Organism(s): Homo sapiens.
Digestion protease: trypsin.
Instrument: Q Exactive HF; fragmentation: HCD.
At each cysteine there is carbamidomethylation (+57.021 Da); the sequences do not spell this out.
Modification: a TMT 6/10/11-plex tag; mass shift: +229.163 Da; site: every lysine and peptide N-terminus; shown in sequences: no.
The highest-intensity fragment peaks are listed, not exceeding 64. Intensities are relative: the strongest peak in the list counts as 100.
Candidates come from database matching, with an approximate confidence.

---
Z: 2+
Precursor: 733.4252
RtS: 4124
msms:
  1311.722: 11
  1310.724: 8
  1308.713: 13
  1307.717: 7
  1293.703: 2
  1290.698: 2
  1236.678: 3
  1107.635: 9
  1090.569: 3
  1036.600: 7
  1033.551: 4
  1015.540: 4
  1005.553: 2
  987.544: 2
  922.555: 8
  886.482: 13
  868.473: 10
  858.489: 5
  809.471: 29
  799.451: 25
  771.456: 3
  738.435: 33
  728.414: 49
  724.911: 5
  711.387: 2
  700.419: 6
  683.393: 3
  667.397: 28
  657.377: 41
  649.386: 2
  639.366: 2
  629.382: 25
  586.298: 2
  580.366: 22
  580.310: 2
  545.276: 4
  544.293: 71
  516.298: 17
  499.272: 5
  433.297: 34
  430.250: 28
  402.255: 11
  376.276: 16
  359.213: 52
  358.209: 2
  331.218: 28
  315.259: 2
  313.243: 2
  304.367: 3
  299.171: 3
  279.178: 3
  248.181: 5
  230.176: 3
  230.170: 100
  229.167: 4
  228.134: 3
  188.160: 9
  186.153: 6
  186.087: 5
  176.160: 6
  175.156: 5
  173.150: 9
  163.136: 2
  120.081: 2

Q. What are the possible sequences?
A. EANLAASFGK, probability 99%

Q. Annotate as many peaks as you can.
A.
* 120.081 = imm. F
* 186.087 = internal AN
* 228.134 = internal NL
* 230.170 = cleaved tag
* 299.171 = internal ANL
* 331.218 = a1
* 359.213 = b1
* 376.276 = y1
* 402.255 = a2
* 430.250 = b2
* 433.297 = y2
* 516.298 = a3
* 544.293 = b3
* 580.366 = y3
* 629.382 = a4
* 639.366 = b4-H2O
* 649.386 = y4-H2O
* 657.377 = b4
* 667.397 = y4
* 700.419 = a5
* 711.387 = b5-NH3
* 724.911 = prec-NH3++
* 728.414 = b5
* 738.435 = y5
* 771.456 = a6
* 799.451 = b6
* 809.471 = y6
* 858.489 = a7
* 868.473 = b7-H2O
* 886.482 = b7
* 922.555 = y7
* 1005.553 = a8
* 1015.540 = b8-H2O
* 1033.551 = b8
* 1036.600 = y8
* 1090.569 = b9
* 1107.635 = y9

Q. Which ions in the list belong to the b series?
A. b1, b2, b3, b4, b5, b6, b7, b8 and b9.

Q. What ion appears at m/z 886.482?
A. The peak at m/z 886.482 comes from b7, that is, the first 7 residues (EANLAAS), charge 1+.

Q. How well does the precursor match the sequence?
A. Error in ppm: +1.1 (calculated m/z 733.4244).

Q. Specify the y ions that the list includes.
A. y1, y2, y3, y4, y5, y6, y7, y8 and y9.